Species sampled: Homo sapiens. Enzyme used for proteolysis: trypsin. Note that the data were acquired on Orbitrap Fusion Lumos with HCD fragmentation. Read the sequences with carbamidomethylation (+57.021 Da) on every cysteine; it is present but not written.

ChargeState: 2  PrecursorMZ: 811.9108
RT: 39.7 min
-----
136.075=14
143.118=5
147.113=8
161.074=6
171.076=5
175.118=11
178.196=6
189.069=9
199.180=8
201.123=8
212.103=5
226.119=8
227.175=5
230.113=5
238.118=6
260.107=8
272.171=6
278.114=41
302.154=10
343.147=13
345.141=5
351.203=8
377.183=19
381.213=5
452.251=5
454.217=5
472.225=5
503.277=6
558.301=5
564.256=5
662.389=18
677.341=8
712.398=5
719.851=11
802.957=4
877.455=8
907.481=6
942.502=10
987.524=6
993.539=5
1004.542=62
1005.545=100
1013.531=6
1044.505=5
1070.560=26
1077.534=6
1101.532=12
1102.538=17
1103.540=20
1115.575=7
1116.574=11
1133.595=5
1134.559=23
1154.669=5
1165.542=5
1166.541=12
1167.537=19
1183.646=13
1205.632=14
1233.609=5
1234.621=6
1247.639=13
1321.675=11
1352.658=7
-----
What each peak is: y10 at 1004.542, y6 at 662.389, y13 at 1321.675, b3 at 302.154, b2 at 189.069, y1 at 147.113, y11-H2O at 1115.575, y9 at 907.481, a2 at 161.074, y12 at 1234.621, y10-NH3 at 987.524, y3 at 381.213, y11 at 1133.595, y4 at 452.251, b5-H2O at 472.225
Leading candidate: GMISTQ(+0.98)PGSTPLASFK
Confidence: 0.99
PTMs: deamidation on Q6; Molecular formula: C71H115N17O24S; Calculated mass: 1621.8022 Da; Precursor mass error: +3.0 ppm; Bond coverage: 10 of 15; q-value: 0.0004; Observed mass: 1621.807 Da; Residues the ladder does not order: G1-M2, G8-T10, P11-L12, S14-F15